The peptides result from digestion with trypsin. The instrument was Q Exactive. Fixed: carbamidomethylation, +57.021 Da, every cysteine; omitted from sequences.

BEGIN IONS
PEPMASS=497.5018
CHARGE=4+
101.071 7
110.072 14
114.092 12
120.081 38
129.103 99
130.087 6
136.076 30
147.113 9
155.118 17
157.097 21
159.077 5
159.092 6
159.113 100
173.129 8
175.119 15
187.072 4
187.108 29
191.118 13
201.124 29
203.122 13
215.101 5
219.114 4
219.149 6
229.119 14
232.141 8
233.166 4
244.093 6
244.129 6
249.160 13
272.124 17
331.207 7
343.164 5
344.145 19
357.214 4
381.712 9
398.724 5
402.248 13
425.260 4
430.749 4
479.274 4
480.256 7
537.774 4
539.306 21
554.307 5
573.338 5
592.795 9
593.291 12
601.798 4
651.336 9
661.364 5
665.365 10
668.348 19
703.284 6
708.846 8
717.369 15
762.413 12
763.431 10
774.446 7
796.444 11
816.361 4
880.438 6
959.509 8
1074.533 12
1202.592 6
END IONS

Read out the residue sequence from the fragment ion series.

Precursor (4+) at m/z 497.5018: neutral mass 1985.978 Da.

The y series is read from the C-terminus and starts from water plus a proton (19.018):
y1 175.119: +156.101 = R
y2 232.141: +57.022 = G
y3 331.207: +99.066 = V
y4 402.248: +71.041 = A
y5 539.306: +137.058 = H
y6 668.348: +129.042 = E
y7 796.444: +128.096 = K
y8 959.509: +163.065 = Y
y9 1074.533: +115.024 = D
y10 1202.592: +128.059 = Q
Last y ion to MH+: 784.39 = a gap (residues unknown)

Series: b; read from: N-terminus; start: a proton (1.007):
b2 187.108: +186.101 = possibly S + V (order not shown)
b3 244.129: +57.021 = G

Between the cleavages of b 244.129 and y 1202.592, by the precursor mass: 541.27 = a gap (residues unknown)

From these steps alone: <186.101>G<541.27>QDYKEHAVGR.

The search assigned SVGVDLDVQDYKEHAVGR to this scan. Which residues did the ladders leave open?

186.101 Da is SV, whose residues add up to 186.100.
541.27 Da is VDLDV, whose residues add up to 541.275.
The whole peptide comes to 1985.981 Da, against 1985.978 measured.

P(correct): 0.99
Explained peaks: 101.07 (imm(Q)), 110.07 (imm(H)), 129.10 (VG-CO internal), 136.08 (imm(Y)), 157.10 (VG internal), 159.11 (a2), 175.12 (y1), 187.11 (b2), 201.12 (DL-CO internal), 215.10 (VD internal), 229.12 (DL internal), 232.14 (y2), 244.09 (QD internal), 244.13 (b3), 272.12 (GVD internal), 331.21 (y3), 343.16 (DVQ internal), 344.15 (DLD internal), 398.72 (y7²⁺), 402.25 (y4), 480.26 (y8²⁺), 537.77 (y9²⁺), 539.31 (y5), 592.80 (y10-H2O²⁺), 593.29 (y10-NH3²⁺), 601.80 (y10²⁺), 651.34 (y11²⁺), 668.35 (y6), 708.85 (y12²⁺), 796.44 (y7), 959.51 (y8), 1074.53 (y9), 1202.59 (y10)